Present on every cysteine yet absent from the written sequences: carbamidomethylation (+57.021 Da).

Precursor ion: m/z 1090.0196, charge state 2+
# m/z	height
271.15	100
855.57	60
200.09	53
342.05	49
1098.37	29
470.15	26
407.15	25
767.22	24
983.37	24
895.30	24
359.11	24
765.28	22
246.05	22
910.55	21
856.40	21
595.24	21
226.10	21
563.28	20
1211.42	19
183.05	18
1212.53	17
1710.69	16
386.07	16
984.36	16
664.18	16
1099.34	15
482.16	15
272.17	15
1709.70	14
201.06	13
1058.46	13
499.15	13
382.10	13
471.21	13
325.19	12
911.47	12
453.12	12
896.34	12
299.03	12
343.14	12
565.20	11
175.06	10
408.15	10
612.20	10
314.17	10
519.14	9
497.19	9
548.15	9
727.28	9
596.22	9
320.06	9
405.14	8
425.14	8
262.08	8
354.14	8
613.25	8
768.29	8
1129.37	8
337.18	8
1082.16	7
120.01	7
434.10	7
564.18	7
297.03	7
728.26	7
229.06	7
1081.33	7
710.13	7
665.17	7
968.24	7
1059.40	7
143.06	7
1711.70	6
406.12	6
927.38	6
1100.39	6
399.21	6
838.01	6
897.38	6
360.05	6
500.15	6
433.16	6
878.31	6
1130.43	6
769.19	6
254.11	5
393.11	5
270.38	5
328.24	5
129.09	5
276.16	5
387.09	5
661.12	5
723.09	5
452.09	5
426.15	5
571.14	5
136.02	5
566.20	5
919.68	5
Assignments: 175.06: y1; 183.05: b2-NH3; 200.09: b2; 254.11: b3-NH3; 271.15: b3; 276.16: y2; 314.17: a4; 325.19: b4-NH3; 342.05: b4; 407.15: y3; 452.09: b5-H2O; 453.12: b5-NH3; 470.15: b5; 563.28: y5; 564.18: y5 isotope; 664.18: y6; 665.17: y6 isotope; 765.28: y7; 855.57: y15 2+ or b8; 878.31: y8-H2O; 910.55: y16-H2O 2+; 968.24: b9; 983.37: y9; 984.36: y9 isotope; 1098.37: y10; 1099.34: y10 isotope; 1211.42: y11; 1212.53: y11 isotope; 1709.70: y15; 1710.69: y15 isotope
Hits:
- AQAAQPQCIIDSMTTGVMTR	near certain, 99%
Molecular formula: C88H151N27O31S3
Theoretical neutral mass: 2178.0231 Da
Explained intensity: 49%
Backbone bonds with an ion: 13 of 19
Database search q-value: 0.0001
Protein's organism: Drosophila melanogaster
Measured neutral mass: 2178.025 Da
Stretches of unproven order: A1-Q2, P6-I9, S12-M13, G16-V17

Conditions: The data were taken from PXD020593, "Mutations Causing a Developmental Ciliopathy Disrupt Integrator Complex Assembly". Species listed for the study: Drosophila melanogaster and Homo sapiens. Sample details: strain: S2. Digestion: trypsin. Acquisition instrument: Orbitrap Fusion. Low-resolution MS/MS; allow 0.5 m/z on fragment masses.